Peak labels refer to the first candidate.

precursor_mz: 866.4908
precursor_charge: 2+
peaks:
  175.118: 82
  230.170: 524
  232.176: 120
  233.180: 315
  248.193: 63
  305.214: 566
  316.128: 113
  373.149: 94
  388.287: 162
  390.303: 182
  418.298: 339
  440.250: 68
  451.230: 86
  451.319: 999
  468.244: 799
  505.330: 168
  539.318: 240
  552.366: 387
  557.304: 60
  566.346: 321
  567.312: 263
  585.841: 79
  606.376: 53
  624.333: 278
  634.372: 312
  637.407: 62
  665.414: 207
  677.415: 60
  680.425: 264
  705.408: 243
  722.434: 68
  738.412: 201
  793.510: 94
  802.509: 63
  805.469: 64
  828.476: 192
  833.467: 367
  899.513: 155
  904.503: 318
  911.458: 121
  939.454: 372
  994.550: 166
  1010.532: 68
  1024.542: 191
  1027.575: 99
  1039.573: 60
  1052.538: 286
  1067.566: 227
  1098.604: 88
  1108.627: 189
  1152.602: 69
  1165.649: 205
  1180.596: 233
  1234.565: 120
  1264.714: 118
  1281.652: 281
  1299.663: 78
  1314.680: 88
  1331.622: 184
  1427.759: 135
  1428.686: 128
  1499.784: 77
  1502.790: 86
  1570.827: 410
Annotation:
intact tag	305.214
a1	390.303
b1	418.298
y1	451.319
b2	505.330
y2	566.346
a3	606.376
b3	634.372
y3	665.414
a4	677.415
b4	705.408
a5	805.469
y4	828.476
b5	833.467
y5	899.513
b6	904.503
y6	1027.575
a7	1039.573
b7	1067.566
y7	1098.604
b9	1281.652
y9	1314.680
Leading candidate: [TMTpro]-LSEAQAYVDK[TMTpro] [99%]
Molecular formula: C65[13C]14H128N14[15N]4O24
Residues whose order the peaks leave open: none

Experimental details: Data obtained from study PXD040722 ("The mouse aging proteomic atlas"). Sample: Mus musculus. Experimental condition: strain: C57BL/6J; genotype: wild type; mixed in run: ages 6, 15, 24 and 30 months. The protease used was trypsin. The instrument used was Orbitrap Fusion Lumos.